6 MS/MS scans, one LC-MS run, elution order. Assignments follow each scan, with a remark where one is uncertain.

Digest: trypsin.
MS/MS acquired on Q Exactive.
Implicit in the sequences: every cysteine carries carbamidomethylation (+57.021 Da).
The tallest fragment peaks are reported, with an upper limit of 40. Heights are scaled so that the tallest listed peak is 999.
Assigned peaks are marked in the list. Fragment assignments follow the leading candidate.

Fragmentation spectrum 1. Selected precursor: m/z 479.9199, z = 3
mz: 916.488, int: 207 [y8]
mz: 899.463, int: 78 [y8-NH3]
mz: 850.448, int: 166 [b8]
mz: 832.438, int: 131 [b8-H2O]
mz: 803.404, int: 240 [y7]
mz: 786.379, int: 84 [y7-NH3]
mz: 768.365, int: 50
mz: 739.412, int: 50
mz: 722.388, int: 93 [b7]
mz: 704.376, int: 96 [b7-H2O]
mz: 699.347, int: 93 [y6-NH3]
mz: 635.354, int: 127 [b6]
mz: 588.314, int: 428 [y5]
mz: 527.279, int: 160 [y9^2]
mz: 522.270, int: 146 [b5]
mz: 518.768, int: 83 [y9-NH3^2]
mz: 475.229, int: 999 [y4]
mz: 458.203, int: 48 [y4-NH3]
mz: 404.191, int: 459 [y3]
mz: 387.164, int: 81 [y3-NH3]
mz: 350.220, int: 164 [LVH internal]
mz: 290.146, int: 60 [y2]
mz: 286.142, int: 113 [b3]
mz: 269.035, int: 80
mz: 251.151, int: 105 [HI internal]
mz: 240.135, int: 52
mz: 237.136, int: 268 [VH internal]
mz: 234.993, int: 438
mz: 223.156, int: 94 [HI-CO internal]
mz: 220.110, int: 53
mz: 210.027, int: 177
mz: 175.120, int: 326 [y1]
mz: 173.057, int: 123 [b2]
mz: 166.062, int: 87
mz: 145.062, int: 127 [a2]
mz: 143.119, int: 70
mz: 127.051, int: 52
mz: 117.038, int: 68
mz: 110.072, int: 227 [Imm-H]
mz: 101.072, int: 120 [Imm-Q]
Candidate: DGLVHISQLANDR, probability 99%
Calculated monoisotopic mass: 1436.7372 Da; Share of listed intensity explained: 82%; Bond coverage: 11 of 12; Measured neutral mass: 1436.738 Da

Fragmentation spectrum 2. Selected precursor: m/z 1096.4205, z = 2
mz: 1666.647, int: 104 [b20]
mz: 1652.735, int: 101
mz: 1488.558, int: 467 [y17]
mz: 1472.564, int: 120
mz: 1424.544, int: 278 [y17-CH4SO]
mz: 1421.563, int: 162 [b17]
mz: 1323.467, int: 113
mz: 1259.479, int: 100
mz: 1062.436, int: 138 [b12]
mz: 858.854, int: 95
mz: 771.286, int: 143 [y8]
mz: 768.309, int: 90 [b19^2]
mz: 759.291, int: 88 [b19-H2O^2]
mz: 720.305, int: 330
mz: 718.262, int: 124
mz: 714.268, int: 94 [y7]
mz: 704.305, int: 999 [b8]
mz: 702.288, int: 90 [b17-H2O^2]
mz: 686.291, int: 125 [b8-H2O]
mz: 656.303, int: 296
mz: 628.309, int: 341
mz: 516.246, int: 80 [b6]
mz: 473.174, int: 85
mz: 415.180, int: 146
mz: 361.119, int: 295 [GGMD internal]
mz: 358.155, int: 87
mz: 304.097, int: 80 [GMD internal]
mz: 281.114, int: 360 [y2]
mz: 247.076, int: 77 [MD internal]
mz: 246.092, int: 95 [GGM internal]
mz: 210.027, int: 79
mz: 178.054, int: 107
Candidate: KDSAGGGMPGGM(+15.99)GGGGMGGMGGMDF, probability 65%; else KDSAGGGM(+15.99)PGGMGGGGMGGMGGMDF, probability 15%; else KDSAGGGMP(+15.99)GGMGGGGMGGMGGMDF, probability 5%
Too few site-determining ions to place the modification firmly.
Measured neutral mass: 2190.826 Da

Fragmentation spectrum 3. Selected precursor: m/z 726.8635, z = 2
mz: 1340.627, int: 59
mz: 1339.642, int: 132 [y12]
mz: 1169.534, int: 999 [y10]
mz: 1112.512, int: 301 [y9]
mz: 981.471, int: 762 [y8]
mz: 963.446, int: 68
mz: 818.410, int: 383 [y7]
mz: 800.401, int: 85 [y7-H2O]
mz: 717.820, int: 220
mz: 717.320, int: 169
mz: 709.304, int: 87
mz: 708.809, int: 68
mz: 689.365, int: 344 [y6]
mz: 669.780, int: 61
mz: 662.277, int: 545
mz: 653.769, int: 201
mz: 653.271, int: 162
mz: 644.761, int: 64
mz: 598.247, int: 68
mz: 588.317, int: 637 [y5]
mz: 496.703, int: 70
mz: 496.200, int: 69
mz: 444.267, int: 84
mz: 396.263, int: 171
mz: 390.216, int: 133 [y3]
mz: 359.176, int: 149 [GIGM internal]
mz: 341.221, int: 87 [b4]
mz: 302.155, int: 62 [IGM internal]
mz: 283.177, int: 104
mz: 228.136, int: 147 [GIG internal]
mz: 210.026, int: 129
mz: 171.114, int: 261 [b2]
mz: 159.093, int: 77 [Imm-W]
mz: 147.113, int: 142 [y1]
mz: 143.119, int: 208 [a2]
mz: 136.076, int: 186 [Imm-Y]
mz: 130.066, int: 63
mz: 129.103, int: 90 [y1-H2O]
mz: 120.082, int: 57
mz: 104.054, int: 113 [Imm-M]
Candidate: LGIGMYETPTGWK, probability 99%
Calculated monoisotopic mass: 1451.7119 Da; Share of listed intensity explained: 68%; Bond coverage: 10 of 12; Measured neutral mass: 1451.712 Da

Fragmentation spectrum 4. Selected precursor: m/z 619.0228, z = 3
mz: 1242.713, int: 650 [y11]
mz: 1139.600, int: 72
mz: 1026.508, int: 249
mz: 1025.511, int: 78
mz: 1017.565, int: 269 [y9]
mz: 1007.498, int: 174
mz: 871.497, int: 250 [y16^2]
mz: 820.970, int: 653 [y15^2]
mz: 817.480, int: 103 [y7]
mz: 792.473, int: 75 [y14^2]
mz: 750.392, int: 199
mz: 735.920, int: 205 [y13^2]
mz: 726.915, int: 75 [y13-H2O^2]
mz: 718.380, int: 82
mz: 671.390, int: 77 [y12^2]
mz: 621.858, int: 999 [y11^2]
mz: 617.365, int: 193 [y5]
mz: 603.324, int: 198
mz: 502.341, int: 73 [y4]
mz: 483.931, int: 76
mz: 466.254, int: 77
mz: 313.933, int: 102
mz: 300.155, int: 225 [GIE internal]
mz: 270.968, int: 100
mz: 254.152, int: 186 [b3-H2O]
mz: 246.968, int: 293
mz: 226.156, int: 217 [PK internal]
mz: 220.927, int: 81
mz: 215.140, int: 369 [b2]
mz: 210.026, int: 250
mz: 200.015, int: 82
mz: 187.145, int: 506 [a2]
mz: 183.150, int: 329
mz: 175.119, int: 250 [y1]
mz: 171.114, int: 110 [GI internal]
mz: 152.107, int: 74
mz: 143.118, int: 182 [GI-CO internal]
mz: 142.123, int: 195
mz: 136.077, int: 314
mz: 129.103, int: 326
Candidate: LTGIEVPKAESLDILTR, probability 99%
Calculated monoisotopic mass: 1854.0462 Da; Share of listed intensity explained: 63%; Bond coverage: 11 of 16; Measured neutral mass: 1854.047 Da

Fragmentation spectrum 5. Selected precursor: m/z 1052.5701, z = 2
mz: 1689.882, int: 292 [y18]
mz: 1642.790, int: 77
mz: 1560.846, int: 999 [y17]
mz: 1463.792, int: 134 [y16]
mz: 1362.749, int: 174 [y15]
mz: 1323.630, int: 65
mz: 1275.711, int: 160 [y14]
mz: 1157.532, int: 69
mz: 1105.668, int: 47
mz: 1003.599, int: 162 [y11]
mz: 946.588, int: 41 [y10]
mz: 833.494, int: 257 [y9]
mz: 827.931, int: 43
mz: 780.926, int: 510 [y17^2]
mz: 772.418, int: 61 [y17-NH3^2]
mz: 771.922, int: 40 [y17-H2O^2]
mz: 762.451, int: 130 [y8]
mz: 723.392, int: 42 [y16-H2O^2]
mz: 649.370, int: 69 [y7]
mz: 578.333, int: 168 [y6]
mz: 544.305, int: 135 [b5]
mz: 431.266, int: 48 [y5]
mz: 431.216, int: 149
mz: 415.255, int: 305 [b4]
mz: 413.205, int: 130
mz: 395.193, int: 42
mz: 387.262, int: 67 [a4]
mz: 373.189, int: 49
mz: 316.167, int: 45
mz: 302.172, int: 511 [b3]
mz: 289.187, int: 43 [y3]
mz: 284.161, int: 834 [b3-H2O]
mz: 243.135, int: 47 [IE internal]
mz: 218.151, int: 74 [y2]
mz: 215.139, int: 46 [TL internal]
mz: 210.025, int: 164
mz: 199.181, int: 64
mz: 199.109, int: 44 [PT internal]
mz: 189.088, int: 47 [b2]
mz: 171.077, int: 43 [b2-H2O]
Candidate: STLIEPTSGNTGIALAFAAAAK, probability 99%
Calculated monoisotopic mass: 2103.1212 Da; Share of listed intensity explained: 85%; Bond coverage: 16 of 21; Measured neutral mass: 2103.126 Da

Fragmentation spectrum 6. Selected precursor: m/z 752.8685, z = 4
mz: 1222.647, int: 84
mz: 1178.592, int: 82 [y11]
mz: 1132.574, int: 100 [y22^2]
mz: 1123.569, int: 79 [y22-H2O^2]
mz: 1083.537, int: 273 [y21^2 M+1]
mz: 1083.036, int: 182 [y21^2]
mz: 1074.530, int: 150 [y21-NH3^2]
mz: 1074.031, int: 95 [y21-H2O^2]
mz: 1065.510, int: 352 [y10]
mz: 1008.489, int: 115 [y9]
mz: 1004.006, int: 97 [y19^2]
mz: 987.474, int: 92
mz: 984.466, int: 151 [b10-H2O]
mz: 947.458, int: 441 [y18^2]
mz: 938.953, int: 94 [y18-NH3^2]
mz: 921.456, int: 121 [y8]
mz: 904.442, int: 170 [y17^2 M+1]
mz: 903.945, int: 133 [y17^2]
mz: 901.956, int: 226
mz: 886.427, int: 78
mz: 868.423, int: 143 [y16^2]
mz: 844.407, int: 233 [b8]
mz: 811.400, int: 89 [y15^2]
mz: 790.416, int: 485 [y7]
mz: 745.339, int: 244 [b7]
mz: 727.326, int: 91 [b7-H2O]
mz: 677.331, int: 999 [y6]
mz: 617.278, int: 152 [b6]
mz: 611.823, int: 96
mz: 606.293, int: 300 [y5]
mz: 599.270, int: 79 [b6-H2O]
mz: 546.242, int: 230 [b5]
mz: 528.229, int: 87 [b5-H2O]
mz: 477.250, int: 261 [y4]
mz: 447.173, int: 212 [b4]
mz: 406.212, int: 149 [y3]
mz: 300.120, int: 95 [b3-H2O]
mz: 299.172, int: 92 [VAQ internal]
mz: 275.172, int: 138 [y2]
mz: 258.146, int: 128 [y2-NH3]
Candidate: TSEEVAQVGTISANGEKEIGSMIAEAMQK, probability 99%
Calculated monoisotopic mass: 3007.4478 Da; Share of listed intensity explained: 92%; Bond coverage: 20 of 28; Measured neutral mass: 3007.445 Da